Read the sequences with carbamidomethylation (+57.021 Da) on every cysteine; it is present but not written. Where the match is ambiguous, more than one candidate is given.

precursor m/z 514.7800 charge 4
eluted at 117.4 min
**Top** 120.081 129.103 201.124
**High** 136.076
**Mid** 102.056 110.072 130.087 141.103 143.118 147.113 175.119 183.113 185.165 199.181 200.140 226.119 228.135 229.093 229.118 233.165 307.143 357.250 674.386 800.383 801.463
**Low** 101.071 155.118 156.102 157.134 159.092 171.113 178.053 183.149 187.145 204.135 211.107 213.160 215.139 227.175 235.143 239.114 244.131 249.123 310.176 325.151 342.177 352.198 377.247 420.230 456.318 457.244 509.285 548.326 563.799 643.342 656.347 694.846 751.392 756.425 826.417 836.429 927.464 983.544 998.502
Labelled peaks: 147.113 -> y1; 307.143 -> y2; 420.230 -> y3; 548.326 -> y4; 826.417 -> y6; 927.464 -> y7; 998.502 -> y8; 563.799 -> y9^2; 694.846 -> y11^2; 751.392 -> y12^2; 228.135 -> b2; 342.177 -> b3; 129.103 -> y1-H2O; 130.087 -> y1-NH3; 211.107 -> b2-NH3; 325.151 -> b3-NH3; 200.140 -> a2; 120.081 -> imm. F; 136.076 -> imm. Y
Rank 1: LNNLVLFDKATYDKLCK via the M+1 peak
Match probability: 90%
Formula: C93H151N23O27S | Bonds covered: 12 of 16 | Organism: Homo sapiens | Observed mass: 2055.091 Da (M+1 peak)

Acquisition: The biological source of the sample is Homo sapiens. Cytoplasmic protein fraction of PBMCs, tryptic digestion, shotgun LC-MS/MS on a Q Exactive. Cleaved with trypsin. Tandem mass spectra were obtained by HCD.